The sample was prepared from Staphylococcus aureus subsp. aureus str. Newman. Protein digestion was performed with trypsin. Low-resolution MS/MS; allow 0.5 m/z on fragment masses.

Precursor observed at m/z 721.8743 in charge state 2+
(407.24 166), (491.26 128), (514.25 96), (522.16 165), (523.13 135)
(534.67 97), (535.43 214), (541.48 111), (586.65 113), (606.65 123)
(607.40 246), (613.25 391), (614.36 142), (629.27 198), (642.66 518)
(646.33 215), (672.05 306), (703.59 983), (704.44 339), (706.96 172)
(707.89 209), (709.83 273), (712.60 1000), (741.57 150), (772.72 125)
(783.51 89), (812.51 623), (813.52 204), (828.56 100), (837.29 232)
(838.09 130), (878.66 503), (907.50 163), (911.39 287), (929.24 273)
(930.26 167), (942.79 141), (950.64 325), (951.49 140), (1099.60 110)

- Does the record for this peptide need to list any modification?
  No.

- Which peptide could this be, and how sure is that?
  GTAGGGMVAVTVTGHK (prob. 99%)

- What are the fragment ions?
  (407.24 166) [?], (491.26 128) [?], (514.25 96) [b7-H2O], (522.16 165) [y10^2+], (523.13 135) [?]
(534.67 97) [?], (535.43 214) [?], (541.48 111) [y5], (586.65 113) [?], (606.65 123) [?]
(607.40 246) [y13^2+], (613.25 391) [?], (614.36 142) [?], (629.27 198) [?], (642.66 518) [y6]
(646.33 215) [?], (672.05 306) [?], (703.59 983) [?], (704.44 339) [?], (706.96 172) [?]
(707.89 209) [?], (709.83 273) [?], (712.60 1000) [parent-H2O^2+], (741.57 150) [y7], (772.72 125) [?]
(783.51 89) [b10-H2O], (812.51 623) [y8], (813.52 204) [y8 iso1], (828.56 100) [?], (837.29 232) [?]
(838.09 130) [?], (878.66 503) [?], (907.50 163) [?], (911.39 287) [y9], (929.24 273) [?]
(930.26 167) [?], (942.79 141) [?], (950.64 325) [?], (951.49 140) [?], (1099.60 110) [y11]

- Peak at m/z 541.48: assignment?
  m/z 541.48 = y5; the last 5 residues (VTGHK), charge 1+.

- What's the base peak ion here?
  At m/z 712.60 the ion is parent-H2O^2+, which denotes the whole peptide after loss of water.